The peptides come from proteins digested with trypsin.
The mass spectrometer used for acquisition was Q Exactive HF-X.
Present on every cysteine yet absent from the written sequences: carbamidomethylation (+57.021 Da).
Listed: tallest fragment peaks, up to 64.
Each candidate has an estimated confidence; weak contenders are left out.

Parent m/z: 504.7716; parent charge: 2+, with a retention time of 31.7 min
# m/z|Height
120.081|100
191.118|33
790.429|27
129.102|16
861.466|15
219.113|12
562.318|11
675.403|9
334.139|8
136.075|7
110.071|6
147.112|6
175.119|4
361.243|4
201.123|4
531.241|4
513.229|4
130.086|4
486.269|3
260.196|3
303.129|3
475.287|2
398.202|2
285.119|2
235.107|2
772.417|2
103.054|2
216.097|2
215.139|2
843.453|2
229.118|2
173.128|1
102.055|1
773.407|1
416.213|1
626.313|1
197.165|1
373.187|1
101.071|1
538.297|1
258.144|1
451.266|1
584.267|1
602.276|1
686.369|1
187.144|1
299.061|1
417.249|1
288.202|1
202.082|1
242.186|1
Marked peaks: y1 +K at 147.11, y2 +L at 260.20, y3 +T at 361.24, y4 +N at 475.29, y5 +S at 562.32, y6 +L at 675.40, y7 +D at 790.43, y8 +A at 861.47, b2 +FA at 219.11, b3 +D at 334.14, y1-H2O at 129.10, y1-NH3 at 130.09, y2-H2O at 242.19, y7-H2O at 772.42, y7-NH3 at 773.41, y8-H2O at 843.45, a2 at 191.12, int. LS-CO at 173.13, int. TL-CO at 187.14, int. LS at 201.12, int. SN at 202.08, int. TL at 215.14, int. NT at 216.10, int. DL at 229.12, int. SNT-H2O at 285.12, int. SNT at 303.13, int. LSNT at 416.21, immonium F at 120.08
Proposed peptides:
1. FADLSNTLK 99%
Mods: none | Theoretical neutral mass: 1007.5288 Da | Precursor mass error: -0.1 ppm | Backbone bonds with an ion: 8 of 8 | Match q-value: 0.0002 | Precursor neutral mass: 1007.529 Da